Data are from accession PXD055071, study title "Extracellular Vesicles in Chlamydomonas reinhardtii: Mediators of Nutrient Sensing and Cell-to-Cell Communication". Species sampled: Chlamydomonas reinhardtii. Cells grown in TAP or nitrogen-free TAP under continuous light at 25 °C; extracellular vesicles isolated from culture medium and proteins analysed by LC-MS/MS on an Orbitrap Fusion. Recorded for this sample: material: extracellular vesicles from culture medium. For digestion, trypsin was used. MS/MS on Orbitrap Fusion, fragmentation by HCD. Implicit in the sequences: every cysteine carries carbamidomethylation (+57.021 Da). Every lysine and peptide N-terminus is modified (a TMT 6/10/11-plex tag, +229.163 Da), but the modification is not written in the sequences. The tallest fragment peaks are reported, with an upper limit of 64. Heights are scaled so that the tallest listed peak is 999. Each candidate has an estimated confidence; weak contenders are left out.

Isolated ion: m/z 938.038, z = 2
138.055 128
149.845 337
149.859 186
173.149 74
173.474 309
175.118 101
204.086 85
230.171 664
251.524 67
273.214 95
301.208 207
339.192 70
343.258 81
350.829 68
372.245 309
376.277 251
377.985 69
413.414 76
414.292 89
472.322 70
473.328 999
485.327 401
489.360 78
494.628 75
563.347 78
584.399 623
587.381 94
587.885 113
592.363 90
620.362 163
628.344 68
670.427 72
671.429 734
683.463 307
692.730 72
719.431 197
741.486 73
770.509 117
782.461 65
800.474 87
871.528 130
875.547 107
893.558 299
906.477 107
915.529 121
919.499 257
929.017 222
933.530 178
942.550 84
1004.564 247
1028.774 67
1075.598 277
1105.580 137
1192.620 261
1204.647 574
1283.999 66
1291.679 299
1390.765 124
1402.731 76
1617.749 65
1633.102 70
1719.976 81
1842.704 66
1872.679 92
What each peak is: 376.277 y1 +K; 473.328 y2 +P; 671.429 y4 +PT; 800.474 y5 +E; 942.550 y7 +AA; 1105.580 y8 +M[Dioxidation]; 1192.620 y9 +S; 1291.679 y10 +V; 1390.765 y11 +V; 301.208 b1 +A; 372.245 b2 +A; 485.327 b3 +L; 584.399 b4 +V; 683.463 b5 +V; 770.509 b6 +S; 933.530 b7 +M[Dioxidation]; 1004.564 b8 +A; 1075.598 b9 +A; 1204.647 b10 +E; 1402.731 b12 +PT; 782.461 y5-H2O; 915.529 b7-H2O; 273.214 a1; 230.171 whole tag
First choice: AALVVSM[Dioxidation]AAEPTPK (confidence 90%)
Elemental formula: C77[13C]8H145N17[15N]2O25S
Monoisotopic mass: 1874.0589 Da
Explained intensity: 61%
Bond coverage: 12 of 13
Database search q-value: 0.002
Protein match: Fungal lipase-type domain-containing protein (CHLRE_09g390615v5, A0A2K3DE56)
Taxon: Chlamydomonas reinhardtii
Neutral mass: 1874.061 Da